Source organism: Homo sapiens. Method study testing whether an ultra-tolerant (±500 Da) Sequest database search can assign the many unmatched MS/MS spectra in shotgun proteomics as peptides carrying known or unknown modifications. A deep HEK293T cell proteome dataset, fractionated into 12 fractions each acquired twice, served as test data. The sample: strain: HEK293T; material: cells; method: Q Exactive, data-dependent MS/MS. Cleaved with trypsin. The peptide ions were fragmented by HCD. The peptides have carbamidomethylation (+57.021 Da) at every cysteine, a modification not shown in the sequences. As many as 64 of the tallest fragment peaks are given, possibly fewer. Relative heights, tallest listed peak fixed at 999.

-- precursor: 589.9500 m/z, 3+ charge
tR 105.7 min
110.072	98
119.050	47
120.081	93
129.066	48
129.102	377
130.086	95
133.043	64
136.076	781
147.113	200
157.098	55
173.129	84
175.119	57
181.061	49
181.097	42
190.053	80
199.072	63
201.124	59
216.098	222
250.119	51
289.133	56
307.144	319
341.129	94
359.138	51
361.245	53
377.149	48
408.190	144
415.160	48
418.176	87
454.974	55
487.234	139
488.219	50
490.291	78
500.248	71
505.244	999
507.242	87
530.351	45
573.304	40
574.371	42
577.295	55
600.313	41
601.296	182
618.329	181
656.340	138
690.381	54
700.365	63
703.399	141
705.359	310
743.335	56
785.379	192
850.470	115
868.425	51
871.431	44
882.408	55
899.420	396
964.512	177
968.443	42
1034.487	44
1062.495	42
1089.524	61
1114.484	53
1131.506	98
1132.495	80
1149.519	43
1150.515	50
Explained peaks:
y1 +K 147.113
y2 +C 307.144
y3 +T 408.190
y4 +P 505.244
y5 +L 618.329
y6 +S 705.359
y7 +Y 868.425
b2 +GV 157.098
b6 656.340
b7 +E 785.379
b8 +N 899.420
b9 +Y 1062.495
b10 +S 1149.519
y1-NH3 130.086
y2-H2O 289.133
y4-H2O 487.234
y4-NH3 488.219
y5-H2O 600.313
y5-NH3 601.296
b10-H2O 1131.506
b10-NH3 1132.495
a2 129.102
a8 871.431
a9 1034.487
internal SL-CO 173.129
internal SL 201.124
internal PTC-H2O 341.129
internal PTC 359.138
internal DRID 500.248
immonium C(cam) 133.043
immonium Y 136.076
b10 M+1 1150.515
Likeliest peptide: GVDRIDENYSLPTCK with an M+1 precursor 90%
Mods: only the fixed ones
Theoretical neutral mass: 1765.8305 Da
Intensity explained: 71%
Backbone bonds with an ion: 10 of 14
Source protein: SEC23-interacting protein (SEC23IP, Q9Y6Y8)
Taxon: Homo sapiens
Precursor neutral mass: 1766.828 Da (M+1 peak)
Order taken from the database: G1-V2, D3-D6